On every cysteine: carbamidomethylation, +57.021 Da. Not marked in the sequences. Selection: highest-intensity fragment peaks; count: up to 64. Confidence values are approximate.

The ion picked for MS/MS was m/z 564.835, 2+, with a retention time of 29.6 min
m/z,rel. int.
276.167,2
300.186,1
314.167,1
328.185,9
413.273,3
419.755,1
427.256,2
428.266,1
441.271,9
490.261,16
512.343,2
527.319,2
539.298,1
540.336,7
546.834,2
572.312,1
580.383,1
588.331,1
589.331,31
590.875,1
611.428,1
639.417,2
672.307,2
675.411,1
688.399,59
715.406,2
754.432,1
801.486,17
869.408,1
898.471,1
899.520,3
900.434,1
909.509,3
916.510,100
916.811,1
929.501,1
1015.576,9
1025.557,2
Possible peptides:
* LVDIVVVDTR	0.99
Modifications: none
Chemical formula: C50H89N13O16
Theoretical neutral mass: 1127.6550 Da
Explained intensity: 89%
Bonds covered: 7 of 9
Order not shown by the fragments: V7-D8, T9-R10
Explained peaks: y2 276.17, b3 328.19, a4 413.27, int. VDIV 427.26, b4 441.27, y4 490.26, a5 512.34, b5 540.34, y5-NH3 572.31, y5 589.33, b6 639.42, y6 688.40, y7 801.49, y8 916.51, y9 1015.58

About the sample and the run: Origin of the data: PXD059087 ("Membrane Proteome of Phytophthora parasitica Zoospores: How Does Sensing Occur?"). Organism of origin: Phytophthora nicotianae. Flagella and cell bodies separated, membrane proteins enriched (Mem-PER kit), SDS-PAGE gel bands trypsin-digested, C18 desalted; nanoElute C18 Aurora column, timsTOF Pro, positive DDA-PASEF, PEAKS label-free quantification. Recorded for this sample: material: zoospore cell body membrane fraction; time: zoospore stage; medium: V8 liquid medium, then 2% water agar for 7 days, zoospores released in water; extract: membrane-enriched (Mem-PER), SDS-PAGE gel band in-gel tryptic digest. Enzymatic digestion was performed using trypsin. For these measurements the instrument was timsTOF Pro.